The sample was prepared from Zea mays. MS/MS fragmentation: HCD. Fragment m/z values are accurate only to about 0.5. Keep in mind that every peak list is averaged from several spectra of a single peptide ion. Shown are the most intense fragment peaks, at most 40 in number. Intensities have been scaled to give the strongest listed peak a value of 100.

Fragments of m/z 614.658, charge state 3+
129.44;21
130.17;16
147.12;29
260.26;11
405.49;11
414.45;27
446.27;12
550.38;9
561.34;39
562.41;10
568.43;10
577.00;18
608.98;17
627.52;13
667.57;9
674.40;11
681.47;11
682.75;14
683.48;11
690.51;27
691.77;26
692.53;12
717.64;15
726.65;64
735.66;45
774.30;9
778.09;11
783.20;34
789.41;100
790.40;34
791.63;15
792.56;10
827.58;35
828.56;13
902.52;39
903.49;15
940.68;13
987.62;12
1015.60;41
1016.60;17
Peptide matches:
#1 RSSDDIDILHTESLIK: confident
Theoretical neutral mass: 1840.9531 Da | Explained intensity: 77% | Order not fixed by the main ion series: R1-D4, E12-S13
Ions assigned: y1 = 147.12, y2 = 260.26, y6 = 690.51, y7 = 827.58, y7^2 = 414.45, y8 = 940.68, b4 = 446.27, b5 = 561.34, b6 = 674.40, b7 = 789.41, b8 = 902.52, b9 = 1015.60, b10^2 = 577.00, b11^2 = 627.52, b13^2 = 735.66, y1-NH3 = 130.17, b13-H2O^2 = 726.65, b14-H2O^2 = 783.20, precursor-H2O^3 = 608.98, b5 isotope = 562.41, b7 isotope = 790.40, y7 isotope = 828.56, b8 isotope = 903.49, b9 isotope = 1016.60